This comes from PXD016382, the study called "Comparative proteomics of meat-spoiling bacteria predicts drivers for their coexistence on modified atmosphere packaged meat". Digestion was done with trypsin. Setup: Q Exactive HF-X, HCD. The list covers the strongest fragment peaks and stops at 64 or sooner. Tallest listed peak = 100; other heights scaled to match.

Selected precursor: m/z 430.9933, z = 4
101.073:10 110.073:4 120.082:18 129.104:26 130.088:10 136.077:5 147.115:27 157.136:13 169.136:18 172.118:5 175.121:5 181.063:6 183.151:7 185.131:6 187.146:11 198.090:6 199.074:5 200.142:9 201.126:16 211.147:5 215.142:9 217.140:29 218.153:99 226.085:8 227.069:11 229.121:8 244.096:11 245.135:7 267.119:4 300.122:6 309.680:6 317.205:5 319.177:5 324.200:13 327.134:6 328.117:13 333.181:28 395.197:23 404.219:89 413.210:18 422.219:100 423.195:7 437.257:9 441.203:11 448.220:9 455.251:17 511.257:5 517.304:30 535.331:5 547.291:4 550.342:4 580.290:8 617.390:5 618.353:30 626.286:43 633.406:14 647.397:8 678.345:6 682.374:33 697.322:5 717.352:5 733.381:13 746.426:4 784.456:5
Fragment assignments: 110.073 = immonium H, 136.077 = immonium Y, 175.121 = y1, 217.140 = a2, 245.135 = b2, 324.200 = y5^2, 437.257 = y3, 455.251 = y11^3, 550.342 = y4, 647.397 = y5, 682.374 = y11^2, 784.456 = y6
Proposed peptides:
1. LMIPNRPDHPIVYR: strong, 90%
PTMs: none | Formula: C78H125N23O19S | Calculated mass: 1719.9243 Da | Share of listed intensity explained: 14% | Bond coverage: 7 of 13 | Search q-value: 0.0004 | From protein: Cardiolipin synthase (cls, A0AB35FY95) | Position in protein: 364-377